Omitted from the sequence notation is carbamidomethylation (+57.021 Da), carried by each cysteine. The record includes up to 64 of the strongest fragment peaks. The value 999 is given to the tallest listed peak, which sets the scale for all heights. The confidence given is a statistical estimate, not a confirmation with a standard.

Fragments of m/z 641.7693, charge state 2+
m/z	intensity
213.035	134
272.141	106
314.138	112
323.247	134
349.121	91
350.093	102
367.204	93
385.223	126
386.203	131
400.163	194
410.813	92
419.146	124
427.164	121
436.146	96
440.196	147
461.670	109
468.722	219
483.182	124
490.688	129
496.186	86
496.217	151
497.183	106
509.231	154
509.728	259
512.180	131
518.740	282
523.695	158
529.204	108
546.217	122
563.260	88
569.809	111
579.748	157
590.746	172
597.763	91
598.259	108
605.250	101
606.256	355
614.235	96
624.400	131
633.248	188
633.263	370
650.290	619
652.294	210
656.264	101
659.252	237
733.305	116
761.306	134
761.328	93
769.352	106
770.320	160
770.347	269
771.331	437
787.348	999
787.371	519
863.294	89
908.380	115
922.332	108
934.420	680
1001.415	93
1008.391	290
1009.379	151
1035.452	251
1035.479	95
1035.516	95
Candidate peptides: {"SCTFHSCQQK": 0.99}
PTMs: only the fixed ones; Formula: C51H79N17O18S2; Theoretical neutral mass: 1281.5230 Da; Matched intensity: 37%; Protein: Serotransferrin (tfa, A0A8D0AFZ3); Observed mass: 1281.524 Da; Stretches of unproven order: C7-K10
Interpreted peaks:
| m/z | ion |
|---|---|
| 349.121 | b(3) |
| 386.203 | y(3)-NH3 |
| 496.186 | b(4) |
| 509.231 | y(8)-H2O^2 |
| 509.728 | y(8)-NH3^2 |
| 546.217 | internal-CTFH |
| 563.260 | y(4) |
| 598.259 | y(9)^2 |
| 605.250 | a(5) |
| 633.248 | b(5) |
| 633.263 | y(5)-NH3 |
| 650.290 | y(5) |
| 769.352 | y(6)-H2O |
| 770.320 | y(6)-NH3 |
| 787.348 | y(6) |
| 934.420 | y(7) |
| 1035.479 | y(8) |

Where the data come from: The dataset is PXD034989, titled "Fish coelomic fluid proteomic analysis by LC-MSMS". The proteins were cleaved with trypsin. Instrument for these spectra: timsTOF Pro.